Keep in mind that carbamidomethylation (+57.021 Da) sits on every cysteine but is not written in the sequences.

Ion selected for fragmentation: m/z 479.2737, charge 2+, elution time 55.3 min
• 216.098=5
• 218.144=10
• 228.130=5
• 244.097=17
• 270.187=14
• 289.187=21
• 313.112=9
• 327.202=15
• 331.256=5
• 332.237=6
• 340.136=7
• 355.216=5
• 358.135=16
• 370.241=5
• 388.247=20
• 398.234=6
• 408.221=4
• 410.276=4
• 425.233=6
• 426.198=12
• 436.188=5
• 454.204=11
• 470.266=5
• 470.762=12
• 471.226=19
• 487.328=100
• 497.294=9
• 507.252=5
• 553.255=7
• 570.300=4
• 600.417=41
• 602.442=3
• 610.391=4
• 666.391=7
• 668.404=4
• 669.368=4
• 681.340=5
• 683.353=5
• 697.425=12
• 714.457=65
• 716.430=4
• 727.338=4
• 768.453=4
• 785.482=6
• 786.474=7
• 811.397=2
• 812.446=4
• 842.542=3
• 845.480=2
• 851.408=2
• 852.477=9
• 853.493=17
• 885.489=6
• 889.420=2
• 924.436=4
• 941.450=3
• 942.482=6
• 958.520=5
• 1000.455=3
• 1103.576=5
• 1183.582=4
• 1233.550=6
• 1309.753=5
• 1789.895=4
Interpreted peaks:
289.187	y3
487.328	y5
600.417	y6
714.457	y7
785.482	y8
244.097	b3
358.135	b4
471.226	b5
570.300	b6
669.368	b7
697.425	y7-17
768.453	y8-17
454.204	b5-17
553.255	b6-17
216.098	a3
470.266	parent-18^2
470.762	parent-17^2
Candidates, best first:
* DGANIVVAAK 0.99
Calculated monoisotopic mass: 956.5291 Da
Precursor mass error: +3.9 ppm
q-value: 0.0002
Organism: Xenopus laevis
Observed mass: 956.533 Da
Order taken from the database: D1-G2, A8-K10

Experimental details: Sampled organism(s): Xenopus laevis. Recorded for this sample: material: chromatin immunoprecipitate from sperm nuclei replicated in egg extract; extract: formaldehyde cross-linked chromatin immunoprecipitation, in-gel tryptic digest. The digesting enzyme was trypsin. MS used: TripleTOF 4600.